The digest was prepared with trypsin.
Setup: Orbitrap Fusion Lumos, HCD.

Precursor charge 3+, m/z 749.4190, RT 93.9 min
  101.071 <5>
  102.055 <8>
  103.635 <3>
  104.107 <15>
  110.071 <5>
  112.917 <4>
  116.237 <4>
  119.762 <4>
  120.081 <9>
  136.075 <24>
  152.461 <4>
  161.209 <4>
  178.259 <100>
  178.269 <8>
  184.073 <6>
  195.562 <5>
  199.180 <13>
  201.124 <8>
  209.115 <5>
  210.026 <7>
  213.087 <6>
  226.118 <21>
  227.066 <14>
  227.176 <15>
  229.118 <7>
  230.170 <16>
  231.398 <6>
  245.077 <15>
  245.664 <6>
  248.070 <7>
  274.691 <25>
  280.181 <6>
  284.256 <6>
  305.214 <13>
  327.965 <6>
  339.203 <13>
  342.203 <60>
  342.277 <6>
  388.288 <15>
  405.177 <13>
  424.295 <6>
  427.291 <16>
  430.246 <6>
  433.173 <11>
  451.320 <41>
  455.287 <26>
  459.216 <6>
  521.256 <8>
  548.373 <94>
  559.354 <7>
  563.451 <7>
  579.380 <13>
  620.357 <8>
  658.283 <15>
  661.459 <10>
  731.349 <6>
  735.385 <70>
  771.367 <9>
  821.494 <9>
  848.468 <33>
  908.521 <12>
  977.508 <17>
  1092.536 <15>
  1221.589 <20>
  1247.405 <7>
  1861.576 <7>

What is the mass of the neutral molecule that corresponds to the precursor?
Take the m/z, subtract 1.00728, multiply what remains by 3, and you get 2245.235 Da.

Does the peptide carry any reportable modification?
Yes, the following: carbamidomethylation on C14 and a TMTpro tag on K17.

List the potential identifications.
IIDLIPDGYPQISC[Carbamidomethyl]LPK[TMTpro], 0.99

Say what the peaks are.
y1+ +K[TMTpro] (451.320) | y2+ +P (548.373) | y2++ (274.691) | y3+ +L (661.459) | y4+ +C[Carbamidomethyl] (821.494) | y5+ +S (908.521) | b2+ +II (227.176) | b3+ +D (342.203) | b4+ +L (455.287) | a2+ (199.180) | a4+ (427.291) | internal PQI (339.203) | internal PDGY (433.173) | internal PDGYPQ (658.283) | Q immonium (101.071) | Y immonium (136.075) | whole tag (305.214)

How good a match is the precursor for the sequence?
Calculated m/z: 749.4190; error: 0.0 ppm.